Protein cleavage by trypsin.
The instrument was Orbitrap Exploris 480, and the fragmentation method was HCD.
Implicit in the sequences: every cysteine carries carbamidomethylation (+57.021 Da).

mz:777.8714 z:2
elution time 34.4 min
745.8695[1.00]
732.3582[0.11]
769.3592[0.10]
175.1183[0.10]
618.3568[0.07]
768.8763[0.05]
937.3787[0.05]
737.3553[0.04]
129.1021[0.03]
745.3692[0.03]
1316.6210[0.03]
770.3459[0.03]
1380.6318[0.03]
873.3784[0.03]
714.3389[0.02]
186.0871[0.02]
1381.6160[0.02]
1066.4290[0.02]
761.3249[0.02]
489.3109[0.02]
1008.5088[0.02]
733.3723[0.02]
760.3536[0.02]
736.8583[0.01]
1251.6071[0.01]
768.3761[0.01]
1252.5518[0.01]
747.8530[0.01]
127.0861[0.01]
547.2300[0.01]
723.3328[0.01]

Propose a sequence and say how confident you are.
1. M[+15.9949]RNEQFDESVKR (99%)

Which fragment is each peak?
ion	m/z
y1	175.1183
y4	489.3109
b4	547.2300
y5	618.3568
y6	733.3723
parent-CH4SO 2+	745.8695
parent-H2O 2+	768.8763
parent-NH3 2+	769.3592
b7-CH4SO	873.3784
b7	937.3787
y8	1008.5088
b8	1066.4290
y10	1251.6071
b11-CH4SO	1316.6210
b11	1380.6318

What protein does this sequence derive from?
histidine kinase (phoR_6, A0A6N2VLL6, Bacteroides intestinalis), residues 34 to 45; it is shared, with other genes numbering 3.

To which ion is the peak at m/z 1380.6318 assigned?
Identity of m/z 1380.6318: b11 - the first 11 residues (MRNEQFDESVK), charge 1+.

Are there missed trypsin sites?
2; cleavage was missed after R2 and K11.

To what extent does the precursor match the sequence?
We calculate m/z 777.8701, so the error is +1.7 ppm.